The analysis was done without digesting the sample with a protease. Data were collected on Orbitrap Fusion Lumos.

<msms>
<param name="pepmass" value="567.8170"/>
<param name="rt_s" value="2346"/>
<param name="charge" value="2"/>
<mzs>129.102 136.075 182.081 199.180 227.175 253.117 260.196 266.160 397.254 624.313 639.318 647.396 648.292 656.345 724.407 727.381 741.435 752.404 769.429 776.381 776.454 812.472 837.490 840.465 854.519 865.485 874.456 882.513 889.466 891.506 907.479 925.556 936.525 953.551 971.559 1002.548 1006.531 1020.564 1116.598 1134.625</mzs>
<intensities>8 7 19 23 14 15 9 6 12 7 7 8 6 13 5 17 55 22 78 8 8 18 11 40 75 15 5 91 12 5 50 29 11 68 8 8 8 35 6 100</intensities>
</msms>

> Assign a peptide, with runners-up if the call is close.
{"KDRQQLLAY": "99%"}

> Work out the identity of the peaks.
m/z 182.081: y1
m/z 253.117: y2
m/z 891.506: y7
m/z 1006.531: y8
m/z 656.345: b5
m/z 769.429: b6
m/z 882.513: b7
m/z 953.551: b8
m/z 639.318: b5-17
m/z 752.404: b6-17
m/z 865.485: b7-17
m/z 936.525: b8-17
m/z 741.435: a6
m/z 854.519: a7
m/z 925.556: a8
m/z 1134.625: precursor
m/z 136.075: imm Y
Probable second peptide in the scan: ILMEHIHKL (2+), giving b2 227.175, y2 260.196, y3 397.254, b5 624.313, y5 647.396, b7 874.456, y7 907.479, b8 1002.548, y8 1020.564